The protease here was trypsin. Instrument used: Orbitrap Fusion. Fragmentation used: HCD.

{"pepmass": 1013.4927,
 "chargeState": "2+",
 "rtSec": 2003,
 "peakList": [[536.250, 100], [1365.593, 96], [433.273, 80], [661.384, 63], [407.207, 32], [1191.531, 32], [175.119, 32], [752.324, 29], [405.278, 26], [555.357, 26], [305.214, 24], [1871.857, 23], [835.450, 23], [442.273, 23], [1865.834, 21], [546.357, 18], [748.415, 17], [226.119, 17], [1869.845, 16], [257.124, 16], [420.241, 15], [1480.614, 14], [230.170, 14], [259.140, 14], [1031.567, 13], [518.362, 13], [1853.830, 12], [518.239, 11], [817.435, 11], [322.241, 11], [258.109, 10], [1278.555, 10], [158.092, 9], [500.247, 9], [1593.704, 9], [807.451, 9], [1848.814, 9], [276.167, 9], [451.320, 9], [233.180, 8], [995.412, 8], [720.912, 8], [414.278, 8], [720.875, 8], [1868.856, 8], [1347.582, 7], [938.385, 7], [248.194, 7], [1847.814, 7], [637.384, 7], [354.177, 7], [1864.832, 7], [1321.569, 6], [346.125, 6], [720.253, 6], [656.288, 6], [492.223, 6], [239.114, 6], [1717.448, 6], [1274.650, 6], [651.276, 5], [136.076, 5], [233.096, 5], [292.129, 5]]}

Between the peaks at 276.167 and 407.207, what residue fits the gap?
Measured gap 131.040 versus residue mass 131.040: a match to methionine (M).

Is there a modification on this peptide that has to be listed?
Yes, list a TMTpro tag on the N-terminus.

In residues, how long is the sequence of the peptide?
Residue count: 16.

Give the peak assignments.
158.092 y1-NH3
175.119 y1
233.096 internal-MT
259.140 y2-NH3
276.167 y2
305.214 cleaved tag
346.125 internal-ETD
405.278 a1
407.207 y3
433.273 b1
518.239 y4-H2O
518.362 a2
536.250 y4
546.357 b2
651.276 y5
661.384 b3
748.415 b4
752.324 y6
807.451 a5
817.435 b5-H2O
835.450 b5
938.385 y8
995.412 y9
1031.567 b7
1191.531 y11
1274.650 b10
1278.555 y12
1347.582 y13-H2O
1365.593 y13
1480.614 y14
1593.704 y15

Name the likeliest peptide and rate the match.
[TMTpro]-QIDSSPVGGETDEMTR [firm, 99%]

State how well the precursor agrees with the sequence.
Referenced to the computed m/z of 1013.4895, the error is +3.1 ppm.